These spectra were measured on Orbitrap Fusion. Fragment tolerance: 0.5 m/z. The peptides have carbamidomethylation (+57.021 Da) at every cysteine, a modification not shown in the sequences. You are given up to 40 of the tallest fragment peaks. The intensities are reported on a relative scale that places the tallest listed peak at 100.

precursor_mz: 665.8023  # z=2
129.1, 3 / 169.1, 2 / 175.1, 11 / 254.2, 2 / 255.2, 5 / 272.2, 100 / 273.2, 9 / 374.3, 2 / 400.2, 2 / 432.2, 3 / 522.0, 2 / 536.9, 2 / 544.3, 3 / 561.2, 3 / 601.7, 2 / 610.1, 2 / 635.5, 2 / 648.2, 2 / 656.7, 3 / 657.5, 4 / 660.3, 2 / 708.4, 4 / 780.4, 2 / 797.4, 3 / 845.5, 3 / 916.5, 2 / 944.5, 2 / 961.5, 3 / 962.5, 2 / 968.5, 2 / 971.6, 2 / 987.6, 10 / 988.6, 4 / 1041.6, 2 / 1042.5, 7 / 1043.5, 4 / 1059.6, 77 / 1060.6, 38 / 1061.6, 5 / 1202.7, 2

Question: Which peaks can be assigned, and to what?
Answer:
175.1 → y1
254.2 → y2-H2O
255.2 → y2-NH3
272.2 → y2
432.2 → b3
544.3 → b4-NH3
561.2 → b4
656.7 → precursor-H2O²⁺
660.3 → b5
797.4 → b6
944.5 → b7
1042.5 → b8-NH3
1043.5 → b8-NH3 M+1
1059.6 → b8
1060.6 → b8 M+1

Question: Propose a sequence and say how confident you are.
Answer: CRDEVHFDPR
Estimated confidence: 99%
Other possibilities: none

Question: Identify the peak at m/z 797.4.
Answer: The peak at m/z 797.4 is assigned to b6, which represents the first 6 residues (CRDEVH), charge 1+.